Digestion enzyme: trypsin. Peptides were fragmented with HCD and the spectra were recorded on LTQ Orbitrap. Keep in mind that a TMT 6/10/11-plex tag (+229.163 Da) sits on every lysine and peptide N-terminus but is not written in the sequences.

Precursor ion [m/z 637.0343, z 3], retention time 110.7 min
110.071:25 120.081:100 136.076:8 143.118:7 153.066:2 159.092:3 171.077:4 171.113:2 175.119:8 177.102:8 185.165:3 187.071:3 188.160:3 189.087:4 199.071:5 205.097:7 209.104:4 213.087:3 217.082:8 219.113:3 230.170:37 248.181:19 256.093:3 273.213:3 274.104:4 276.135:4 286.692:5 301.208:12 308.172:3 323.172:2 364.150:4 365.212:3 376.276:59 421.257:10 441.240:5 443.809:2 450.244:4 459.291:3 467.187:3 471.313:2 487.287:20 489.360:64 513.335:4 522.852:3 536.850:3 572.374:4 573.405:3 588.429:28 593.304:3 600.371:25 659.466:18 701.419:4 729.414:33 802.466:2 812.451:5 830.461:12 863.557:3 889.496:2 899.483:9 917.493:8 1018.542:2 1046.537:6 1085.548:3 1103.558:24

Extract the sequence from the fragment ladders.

Precursor m/z 637.0343, charge 3+, neutral mass 1908.081 Da.

Stepping through the y ions from the C-terminus, beginning from water plus a proton (19.018):
y1 376.276: +357.258 = K(+229.16)
y2 489.360: +113.084 = L/I
y3 588.429: +99.069 = V
y4 659.466: +71.037 = A
y6 863.557: +204.091 = a gap (could be F + G, in either order)
Difference between MH+ and the last y ion: 1045.53 = a gap that this step does not resolve

Reading from the N-terminal end, the b series starts at a proton (1.007):
b1 301.208: +300.201 = A with the terminal +229.16
b2 487.287: +186.079 = W
b3 600.371: +113.084 = L/I
b4 729.414: +129.043 = E
b5 830.461: +101.047 = T
b6 917.493: +87.032 = S
b7 1046.537: +129.044 = E
b8 1103.558: +57.021 = G

b 1103.558 plus y 659.466 differs from the neutral mass plus two protons by 147.07 = F

AWLETSEGFAVIK, calculated mass 1908.076 Da, is the peptide that was matched. Note that the steps do not separate L from I.

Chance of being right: 0.99
Ions assigned: 120.08 = immonium F; 143.12 = int. AV-CO; 159.09 = immonium W; 171.08 = int. TS-H2O; 171.11 = int. AV; 177.10 = int. GF-CO; 187.07 = int. EG; 189.09 = int. TS; 199.07 = int. SE-H2O; 205.10 = int. GF; 217.08 = int. SE; 219.11 = int. FA; 230.17 = tag ion; 256.09 = int. SEG-H2O; 273.21 = a_1; 274.10 = int. SEG; 276.14 = int. GFA; 301.21 = b_1; 376.28 = y_1; 459.29 = a_2; 487.29 = b_2; 489.36 = y_2; 572.37 = a_3; 588.43 = y_3; 600.37 = b_3; 659.47 = y_4; 701.42 = a_4; 729.41 = b_4; 802.47 = a_5; 812.45 = b_5-H2O; 830.46 = b_5; 863.56 = y_6; 889.50 = a_6; 899.48 = b_6-H2O; 917.49 = b_6; 1018.54 = a_7; 1046.54 = b_7; 1085.55 = b_8-H2O; 1103.56 = b_8